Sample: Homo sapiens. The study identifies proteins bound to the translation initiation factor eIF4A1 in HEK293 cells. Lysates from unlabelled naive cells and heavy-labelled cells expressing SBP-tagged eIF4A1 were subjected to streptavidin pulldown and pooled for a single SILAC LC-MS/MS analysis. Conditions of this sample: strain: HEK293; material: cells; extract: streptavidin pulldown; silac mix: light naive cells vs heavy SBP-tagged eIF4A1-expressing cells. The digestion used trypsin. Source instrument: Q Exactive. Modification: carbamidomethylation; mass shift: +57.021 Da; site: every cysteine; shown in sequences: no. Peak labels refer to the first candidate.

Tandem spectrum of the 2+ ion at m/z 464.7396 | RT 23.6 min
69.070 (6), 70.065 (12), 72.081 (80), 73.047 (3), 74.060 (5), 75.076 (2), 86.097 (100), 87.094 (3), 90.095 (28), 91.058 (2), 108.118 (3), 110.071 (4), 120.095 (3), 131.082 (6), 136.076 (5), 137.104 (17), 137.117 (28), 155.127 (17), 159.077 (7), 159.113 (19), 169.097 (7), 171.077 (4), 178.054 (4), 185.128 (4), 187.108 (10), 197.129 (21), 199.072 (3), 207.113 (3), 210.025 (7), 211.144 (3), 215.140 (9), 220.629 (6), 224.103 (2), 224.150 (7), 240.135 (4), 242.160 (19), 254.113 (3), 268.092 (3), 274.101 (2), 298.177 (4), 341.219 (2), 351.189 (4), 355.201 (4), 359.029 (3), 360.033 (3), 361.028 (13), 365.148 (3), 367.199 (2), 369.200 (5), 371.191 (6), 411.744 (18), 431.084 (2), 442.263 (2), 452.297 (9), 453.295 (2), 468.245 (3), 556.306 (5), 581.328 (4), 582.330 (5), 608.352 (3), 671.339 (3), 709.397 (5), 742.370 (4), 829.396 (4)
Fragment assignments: 185.13: y1 +R(+10.01), 341.22: y3 +VG, 442.26: y4 +T, 556.31: y5 +N, 671.34: y6 +D, 742.37: y7 +A, 829.40: y8 +S, 187.11: b2 +VS, 169.10: b2-H2O, 240.14: b3-H2O, 159.11: a2, 274.10: SAD internal, 72.08: imm(V), 74.06: imm(T)
Proposed sequence: VSADNTVGR(+10.01) - probable
Mods: a heavy SILAC label on R9
Intensity explained: 26%
Cleavages seen: 7 of 8
From protein: Eukaryotic translation initiation factor 3 subunit F (EIF3F, O00303)
Protein positions: 298-306
Protein's organism: Homo sapiens
Stretches of unproven order: V7-G8